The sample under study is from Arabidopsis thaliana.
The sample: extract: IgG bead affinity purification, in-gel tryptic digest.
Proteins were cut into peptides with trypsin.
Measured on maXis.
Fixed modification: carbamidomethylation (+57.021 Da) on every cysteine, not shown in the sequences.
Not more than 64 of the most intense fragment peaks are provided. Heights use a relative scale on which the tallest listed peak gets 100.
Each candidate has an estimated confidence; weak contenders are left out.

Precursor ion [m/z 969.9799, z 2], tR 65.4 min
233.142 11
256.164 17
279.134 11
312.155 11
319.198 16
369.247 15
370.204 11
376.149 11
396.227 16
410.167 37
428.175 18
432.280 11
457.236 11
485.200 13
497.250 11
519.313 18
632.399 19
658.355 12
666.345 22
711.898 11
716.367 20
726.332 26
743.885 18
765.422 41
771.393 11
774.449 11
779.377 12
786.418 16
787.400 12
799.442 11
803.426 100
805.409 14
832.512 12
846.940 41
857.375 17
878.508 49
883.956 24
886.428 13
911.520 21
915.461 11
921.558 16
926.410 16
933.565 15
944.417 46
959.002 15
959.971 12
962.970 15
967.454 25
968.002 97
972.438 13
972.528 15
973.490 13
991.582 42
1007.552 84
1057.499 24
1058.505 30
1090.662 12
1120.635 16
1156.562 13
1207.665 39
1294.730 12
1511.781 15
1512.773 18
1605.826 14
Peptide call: DGPSAGCTM[Oxidation]ITSLLSLATK [99%]
Modified residues: oxidation on M9
Chemical formula: C80H139N21O30S2
Calculated monoisotopic mass: 1937.9438 Da
Error: +0.7 ppm
Matched intensity: 16%
Precursor neutral mass: 1937.945 Da
Ions assigned:
  319.198 y3
  432.280 y4
  519.313 y5
  632.399 y6
  832.512 y8
  933.565 y9
  1294.730 y12
  1511.781 y14
  883.956 y17^2+
  428.175 b5
  485.200 b6
  410.167 b5-18
  1512.773 y14 M+1